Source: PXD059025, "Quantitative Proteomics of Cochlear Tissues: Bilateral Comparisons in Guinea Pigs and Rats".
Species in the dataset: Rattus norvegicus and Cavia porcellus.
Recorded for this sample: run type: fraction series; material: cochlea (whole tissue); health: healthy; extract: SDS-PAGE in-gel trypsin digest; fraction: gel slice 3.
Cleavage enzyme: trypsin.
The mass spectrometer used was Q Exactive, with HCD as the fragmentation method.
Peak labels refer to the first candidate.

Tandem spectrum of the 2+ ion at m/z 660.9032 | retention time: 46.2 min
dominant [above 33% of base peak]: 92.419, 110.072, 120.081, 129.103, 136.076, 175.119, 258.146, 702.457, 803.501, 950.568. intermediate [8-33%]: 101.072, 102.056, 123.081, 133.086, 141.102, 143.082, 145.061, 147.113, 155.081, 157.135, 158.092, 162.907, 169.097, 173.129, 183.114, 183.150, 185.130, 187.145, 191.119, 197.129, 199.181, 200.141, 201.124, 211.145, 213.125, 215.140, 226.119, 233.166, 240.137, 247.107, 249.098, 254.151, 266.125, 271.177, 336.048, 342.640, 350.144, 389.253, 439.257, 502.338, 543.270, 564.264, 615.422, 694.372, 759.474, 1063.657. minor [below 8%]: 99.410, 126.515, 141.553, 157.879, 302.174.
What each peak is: y1 (175.119), y3 (389.253), y4 (502.338), y5 (615.422), y6 (702.457), y7 (803.501), y8 (950.568), y9 (1063.657), b2 (145.061), b3 (258.146), y1-NH3 (158.092), y2-NH3 (271.177), b3-H2O (240.137), SI-CO internal (173.129), SI-H2O internal (183.114), LT-CO internal (187.145), LT-H2O internal (197.129), SI internal (201.124), LT internal (215.140), TSI internal (302.174), F immonium (120.081)
Candidate sequences:
1) SGLLFTSILTLR (prob. 0.99)
Formula: C61H105N15O17 | Bonds covered: 9 of 11 | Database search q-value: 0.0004 | Protein: Myelin associated glycoprotein (MAG, H0VKS3) | Location: 432-443 | Organism: Cavia porcellus | Measured neutral mass: 1319.792 Da | Residues whose order the peaks leave open: S1-G2, T10-L11